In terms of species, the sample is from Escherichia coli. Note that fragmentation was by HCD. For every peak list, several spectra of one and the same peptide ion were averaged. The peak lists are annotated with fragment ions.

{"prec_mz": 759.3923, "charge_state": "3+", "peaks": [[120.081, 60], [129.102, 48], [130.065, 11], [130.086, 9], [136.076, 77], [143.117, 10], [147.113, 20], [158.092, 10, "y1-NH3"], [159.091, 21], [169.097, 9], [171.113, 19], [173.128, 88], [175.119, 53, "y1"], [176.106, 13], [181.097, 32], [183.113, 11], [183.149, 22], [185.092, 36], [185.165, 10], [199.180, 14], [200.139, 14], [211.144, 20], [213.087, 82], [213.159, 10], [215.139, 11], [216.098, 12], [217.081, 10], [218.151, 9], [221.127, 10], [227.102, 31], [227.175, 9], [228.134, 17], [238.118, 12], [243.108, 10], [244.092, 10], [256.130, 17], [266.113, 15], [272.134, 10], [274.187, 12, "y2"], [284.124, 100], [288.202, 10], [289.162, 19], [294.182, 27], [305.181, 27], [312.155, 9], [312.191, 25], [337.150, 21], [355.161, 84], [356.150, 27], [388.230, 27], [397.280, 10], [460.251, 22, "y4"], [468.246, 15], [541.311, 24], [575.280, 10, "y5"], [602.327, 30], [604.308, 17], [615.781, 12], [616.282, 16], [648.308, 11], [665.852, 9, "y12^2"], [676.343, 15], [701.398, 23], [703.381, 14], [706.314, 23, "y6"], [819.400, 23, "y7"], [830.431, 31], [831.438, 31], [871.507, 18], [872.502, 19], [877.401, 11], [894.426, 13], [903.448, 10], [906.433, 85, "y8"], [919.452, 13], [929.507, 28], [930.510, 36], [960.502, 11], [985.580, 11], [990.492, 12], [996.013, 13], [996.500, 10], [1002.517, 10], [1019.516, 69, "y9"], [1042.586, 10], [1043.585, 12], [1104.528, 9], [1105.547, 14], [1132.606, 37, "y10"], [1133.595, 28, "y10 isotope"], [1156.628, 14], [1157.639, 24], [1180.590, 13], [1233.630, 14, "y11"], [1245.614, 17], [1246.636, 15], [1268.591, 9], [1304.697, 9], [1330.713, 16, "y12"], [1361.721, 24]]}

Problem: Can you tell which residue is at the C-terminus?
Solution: Arginine, i.e. R.

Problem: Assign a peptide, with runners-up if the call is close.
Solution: AIEAAQK(+45.99)STPTLLSLMDEGVR (confidence 0.99)

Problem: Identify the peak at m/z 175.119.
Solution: The ion y1 gives the peak at m/z 175.119; it corresponds to the last residue (R), charge 1+.

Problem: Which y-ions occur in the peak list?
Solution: y1, y2, y4, y5, y6, y7, y8, y9, y10, y11 and y12.

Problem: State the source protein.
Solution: Uncharacterized sulfatase YdeN (ydeN, P77318), residues 101 to 121.